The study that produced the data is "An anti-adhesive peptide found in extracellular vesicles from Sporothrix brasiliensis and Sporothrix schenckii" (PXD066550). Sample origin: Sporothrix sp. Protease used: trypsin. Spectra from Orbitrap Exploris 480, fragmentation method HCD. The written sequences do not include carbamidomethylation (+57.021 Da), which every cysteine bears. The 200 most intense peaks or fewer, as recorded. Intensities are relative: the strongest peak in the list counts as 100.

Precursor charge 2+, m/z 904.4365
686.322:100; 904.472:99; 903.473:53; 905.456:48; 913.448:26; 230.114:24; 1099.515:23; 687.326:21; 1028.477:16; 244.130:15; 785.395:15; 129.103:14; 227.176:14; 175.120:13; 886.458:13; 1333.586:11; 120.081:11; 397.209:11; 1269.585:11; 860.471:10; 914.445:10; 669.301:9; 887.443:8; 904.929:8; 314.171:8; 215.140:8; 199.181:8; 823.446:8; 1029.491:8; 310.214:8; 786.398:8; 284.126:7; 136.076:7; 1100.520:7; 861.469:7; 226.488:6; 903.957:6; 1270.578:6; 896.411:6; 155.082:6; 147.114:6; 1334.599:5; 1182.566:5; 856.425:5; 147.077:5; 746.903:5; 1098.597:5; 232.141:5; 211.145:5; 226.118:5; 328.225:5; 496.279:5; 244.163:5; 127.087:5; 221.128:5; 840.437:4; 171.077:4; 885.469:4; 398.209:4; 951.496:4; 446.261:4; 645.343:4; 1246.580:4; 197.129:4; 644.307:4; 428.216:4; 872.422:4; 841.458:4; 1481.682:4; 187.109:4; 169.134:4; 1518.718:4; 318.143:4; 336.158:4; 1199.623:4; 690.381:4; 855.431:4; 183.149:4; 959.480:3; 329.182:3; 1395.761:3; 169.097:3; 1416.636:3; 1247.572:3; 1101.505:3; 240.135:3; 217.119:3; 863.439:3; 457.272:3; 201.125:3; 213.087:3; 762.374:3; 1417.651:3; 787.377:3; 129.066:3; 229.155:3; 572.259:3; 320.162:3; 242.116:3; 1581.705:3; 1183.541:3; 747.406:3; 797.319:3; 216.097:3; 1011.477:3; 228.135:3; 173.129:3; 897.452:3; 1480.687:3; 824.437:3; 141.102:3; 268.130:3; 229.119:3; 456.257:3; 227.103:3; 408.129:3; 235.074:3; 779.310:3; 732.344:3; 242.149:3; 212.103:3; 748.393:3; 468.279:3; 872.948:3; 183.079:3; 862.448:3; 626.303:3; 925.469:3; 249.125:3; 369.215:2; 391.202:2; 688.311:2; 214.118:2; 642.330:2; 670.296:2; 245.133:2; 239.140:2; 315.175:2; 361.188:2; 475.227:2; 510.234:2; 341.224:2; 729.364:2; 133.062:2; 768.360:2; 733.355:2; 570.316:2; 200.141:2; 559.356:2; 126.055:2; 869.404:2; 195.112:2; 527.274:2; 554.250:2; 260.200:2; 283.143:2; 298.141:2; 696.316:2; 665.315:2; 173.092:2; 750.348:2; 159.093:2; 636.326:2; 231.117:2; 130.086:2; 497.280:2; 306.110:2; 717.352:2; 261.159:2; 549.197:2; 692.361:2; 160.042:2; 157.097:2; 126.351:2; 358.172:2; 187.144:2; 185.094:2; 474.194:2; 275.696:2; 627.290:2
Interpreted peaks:
175.120	y1 +R
232.141	y2 +G
361.188	y3 +E
475.227	y4 +N
686.322	y6 +PN
785.395	y7 +V
856.425	y8 +A
913.448	y9 +G
1028.477	y10 +D
1099.515	y11 +A
1333.586	y13 +SM(ox)
1581.705	y15 +TF
227.176	b2 +LL
328.225	b3 +T
669.301	y6-NH3
768.360	y7-NH3
1269.585	y13-CH4SO
310.214	b3-H2O
959.480	b10-CH4SO
199.181	a2
129.066	internal GA
169.134	internal VP-CO
187.144	internal LT-CO
197.129	internal VP
212.103	internal PN
215.140	internal LT
221.128	internal TF-CO
228.135	internal GAV
235.074	internal SM(ox)
249.125	internal TF
306.110	internal SM(ox)A
318.143	internal TFS-H2O
336.158	internal TFS
120.081	imm(F)
687.326	y6 M+1
786.398	y7 M+1
914.445	y9 M+1
1100.520	y11 M+1
1270.578	y13-CH4SO M+1
1334.599	y13 M+1
First choice: LLTFSM(ox)ADGAVPNNEGR
ID confidence: confident, 99%
Modified residues: oxidation on M6; Formula: C76H122N22O27S; Calculated monoisotopic mass: 1806.8570 Da; Mass error: +0.8 ppm; Explained intensity: 35%; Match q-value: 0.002; Observed mass: 1806.858 Da; Order not fixed by the main ion series: S5-M6, P12-N13